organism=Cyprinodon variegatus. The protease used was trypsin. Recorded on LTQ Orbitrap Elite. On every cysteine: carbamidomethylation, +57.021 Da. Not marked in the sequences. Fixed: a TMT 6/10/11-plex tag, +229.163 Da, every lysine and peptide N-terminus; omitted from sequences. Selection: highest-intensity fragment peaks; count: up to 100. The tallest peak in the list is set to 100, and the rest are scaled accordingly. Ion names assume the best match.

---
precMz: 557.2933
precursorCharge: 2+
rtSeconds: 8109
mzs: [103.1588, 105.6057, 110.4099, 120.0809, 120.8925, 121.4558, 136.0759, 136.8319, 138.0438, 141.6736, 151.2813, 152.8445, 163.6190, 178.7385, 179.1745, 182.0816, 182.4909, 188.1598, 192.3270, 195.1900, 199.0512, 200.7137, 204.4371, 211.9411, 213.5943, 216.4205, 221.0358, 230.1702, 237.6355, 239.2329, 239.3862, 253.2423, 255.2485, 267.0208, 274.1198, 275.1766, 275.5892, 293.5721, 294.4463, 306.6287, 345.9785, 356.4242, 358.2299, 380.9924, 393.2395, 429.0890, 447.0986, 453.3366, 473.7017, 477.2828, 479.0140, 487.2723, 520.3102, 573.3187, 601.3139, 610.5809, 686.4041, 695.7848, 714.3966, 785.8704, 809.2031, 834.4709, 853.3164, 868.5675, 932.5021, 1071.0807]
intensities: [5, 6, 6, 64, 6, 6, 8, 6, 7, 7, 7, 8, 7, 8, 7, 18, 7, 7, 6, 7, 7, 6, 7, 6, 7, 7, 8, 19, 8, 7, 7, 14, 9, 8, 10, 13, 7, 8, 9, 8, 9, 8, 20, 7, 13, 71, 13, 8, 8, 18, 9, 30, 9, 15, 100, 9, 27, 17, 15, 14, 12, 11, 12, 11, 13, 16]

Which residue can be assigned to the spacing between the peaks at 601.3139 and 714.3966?
The spacing of 113.0827 matches leucine or isoleucine (L/I), whose residue mass is 113.0841.

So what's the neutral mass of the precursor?
That works out to 1112.572 Da: (m/z − 1.00728) × 2.

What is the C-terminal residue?
Tyrosine (Y)

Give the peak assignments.
imm. F	120.0809
imm. Y	136.0759
y1	182.0816
cleaved tag	230.1702
b1	358.2299
b2	487.2723
a3	573.3187
b3	601.3139
a4	686.4041
b4	714.3966
b6	932.5021

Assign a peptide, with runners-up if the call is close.
QENIFAY, 0.90

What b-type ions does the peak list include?
b1, b2, b3, b4 and b6.

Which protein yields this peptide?
NADH-cytochrome b5 reductase (A0A3Q2EK63), residues 298 to 304.

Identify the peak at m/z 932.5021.
The annotation at m/z 932.5021 is b6, which stands for the first 6 residues (QENIFA), charge 1+.